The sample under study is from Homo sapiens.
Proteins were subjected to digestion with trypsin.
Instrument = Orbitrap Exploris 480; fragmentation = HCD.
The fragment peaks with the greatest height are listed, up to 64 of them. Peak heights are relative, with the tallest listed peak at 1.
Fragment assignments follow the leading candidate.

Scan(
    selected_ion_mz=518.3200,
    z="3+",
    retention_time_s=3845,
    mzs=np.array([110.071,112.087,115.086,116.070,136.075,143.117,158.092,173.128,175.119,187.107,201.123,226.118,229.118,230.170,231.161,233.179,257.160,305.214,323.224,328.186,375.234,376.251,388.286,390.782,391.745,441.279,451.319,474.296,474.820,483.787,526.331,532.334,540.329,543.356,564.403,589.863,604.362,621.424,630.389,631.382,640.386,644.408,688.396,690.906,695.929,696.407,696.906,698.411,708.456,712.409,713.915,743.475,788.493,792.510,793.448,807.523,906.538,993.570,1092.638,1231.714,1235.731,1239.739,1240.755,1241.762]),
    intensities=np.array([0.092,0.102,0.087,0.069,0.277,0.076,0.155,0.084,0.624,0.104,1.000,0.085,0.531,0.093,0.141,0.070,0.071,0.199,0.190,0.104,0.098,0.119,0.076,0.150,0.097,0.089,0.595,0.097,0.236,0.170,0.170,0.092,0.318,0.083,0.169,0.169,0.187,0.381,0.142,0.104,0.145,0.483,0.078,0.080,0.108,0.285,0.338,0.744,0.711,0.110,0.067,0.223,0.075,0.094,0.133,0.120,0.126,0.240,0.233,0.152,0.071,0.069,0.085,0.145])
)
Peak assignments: immonium R-NH3 at 112.087; immonium Y at 136.075; y1-NH3 at 158.092; y1 at 175.119; b1^2+ at 231.161; y2-NH3 at 257.160; cleaved tag at 305.214; y3 at 375.234; b6^2+ at 483.787; b7^2+ at 540.329; b2-NH3 at 543.356; b8^2+ at 589.863; b3-NH3 at 630.389; b9-H2O^2+ at 631.382; b9^2+ at 640.386; y6 at 644.408; y7 at 743.475; b4-NH3 at 793.448; y8 at 906.538; y9 at 993.570; y10 at 1092.638
Possible peptides:
1. [+304.2071]-RVSYVGLVTVR [99%]
Modifications: a TMTpro tag on the N-terminus | Theoretical neutral mass: 1551.9422 Da | Error: -2.6 ppm | Bonds covered: 10 of 10 | Protein match: IgGFc-binding protein (FCGBP, Q9Y6R7) | Organism: Homo sapiens | Neutral mass: 1551.938 Da